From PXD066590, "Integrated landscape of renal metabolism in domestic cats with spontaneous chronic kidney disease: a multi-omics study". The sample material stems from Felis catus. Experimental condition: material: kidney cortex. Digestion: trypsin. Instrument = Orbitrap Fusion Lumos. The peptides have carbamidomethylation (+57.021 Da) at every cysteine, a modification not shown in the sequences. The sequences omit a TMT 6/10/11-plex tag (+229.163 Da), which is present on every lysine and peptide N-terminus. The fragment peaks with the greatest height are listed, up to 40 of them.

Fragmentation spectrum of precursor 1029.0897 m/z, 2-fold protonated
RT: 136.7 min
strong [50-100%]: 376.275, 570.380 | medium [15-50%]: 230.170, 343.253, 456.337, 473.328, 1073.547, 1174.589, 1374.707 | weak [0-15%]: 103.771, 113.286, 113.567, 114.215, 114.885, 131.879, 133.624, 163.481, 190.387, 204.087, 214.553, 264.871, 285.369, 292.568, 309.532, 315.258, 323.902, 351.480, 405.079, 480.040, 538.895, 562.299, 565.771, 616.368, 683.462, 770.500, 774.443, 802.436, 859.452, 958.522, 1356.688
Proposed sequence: ILCGEGVDTLSLPPK, probability 99%
Formula: C86[13C]8H159N19[15N]2O27S
Calculated mass: 2056.1644 Da
Mass error: +0.2 ppm
Intensity explained: 76%
Cleavages seen: 13 of 14
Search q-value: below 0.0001
From protein: Aldehyde dehydrogenase domain-containing protein (ALDH8A1, A0ABI7X8L8)
Residues: 383-397
Measured neutral mass: 2056.165 Da
Peak identities: y3 at 570.380 | y1 at 376.275 | intact tag at 230.170 | b8 at 1073.547 | y2 at 473.328 | b11 at 1374.707 | b2 at 456.337 | b1 at 343.253 | b9 at 1174.589 | b6 at 859.452 | b7 at 958.522 | a1 at 315.258 | b5 at 802.436 | b3 at 616.368 | y4 at 683.462 | b11-18 at 1356.688 | y5 at 770.500